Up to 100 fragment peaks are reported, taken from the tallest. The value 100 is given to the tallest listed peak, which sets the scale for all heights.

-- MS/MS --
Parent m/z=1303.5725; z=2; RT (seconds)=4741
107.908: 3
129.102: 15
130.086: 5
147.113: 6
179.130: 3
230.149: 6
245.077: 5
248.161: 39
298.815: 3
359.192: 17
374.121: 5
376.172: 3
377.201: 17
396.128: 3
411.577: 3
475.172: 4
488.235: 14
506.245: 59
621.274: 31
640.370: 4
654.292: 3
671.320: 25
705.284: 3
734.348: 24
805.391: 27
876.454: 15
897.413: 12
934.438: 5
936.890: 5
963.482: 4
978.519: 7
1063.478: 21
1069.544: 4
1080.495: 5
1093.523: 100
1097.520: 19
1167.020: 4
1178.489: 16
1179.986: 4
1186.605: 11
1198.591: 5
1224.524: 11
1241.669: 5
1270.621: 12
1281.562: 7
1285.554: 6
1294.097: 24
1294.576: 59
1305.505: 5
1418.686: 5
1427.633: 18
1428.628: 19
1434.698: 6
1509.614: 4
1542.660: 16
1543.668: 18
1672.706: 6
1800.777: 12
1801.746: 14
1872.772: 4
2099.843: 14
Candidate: ASNGNARPETVTN(+0.98)DDEEALDEETK, probability 99%
Mods: deamidation on N13
Chemical formula: C103H164N30O49
Calculated monoisotopic mass: 2605.1263 Da
Precursor error: +1.6 ppm
Share of listed intensity explained: 63%
Cleavages seen: 15 of 23
Protein match: RNA-binding protein 25 (RBM25, P49756)
Protein positions: 178-201
Organism: Homo sapiens
Observed mass: 2605.130 Da
Matched peaks: 129.102 = y1-18; 130.086 = y1-17; 147.113 = y1; 230.149 = y2-18; 245.077 = int. DE; 248.161 = y2; 359.192 = y3-18; 374.121 = int. DEE; 377.201 = y3; 488.235 = y4-18; 506.245 = y4; 621.274 = y5; 654.292 = b7-17; 671.320 = b7; 734.348 = y6; 805.391 = y7; 897.413 = b9; 934.438 = y8; 936.890 = b18^2; 1063.478 = y9; 1080.495 = b11-17; 1097.520 = b11; 1178.489 = y10; 1179.986 = b22^2; 1198.591 = b12; 1224.524 = y22^2; 1294.576 = precursor-18^2; 1428.628 = b14; 1509.614 = y13; 1543.668 = b15; 1672.706 = b16; 1801.746 = b17; 1872.772 = b18

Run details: This one is from Homo sapiens. Sample details: material: cell line; strain: A2780. For digestion, trypsin was used. The fragments were produced by HCD.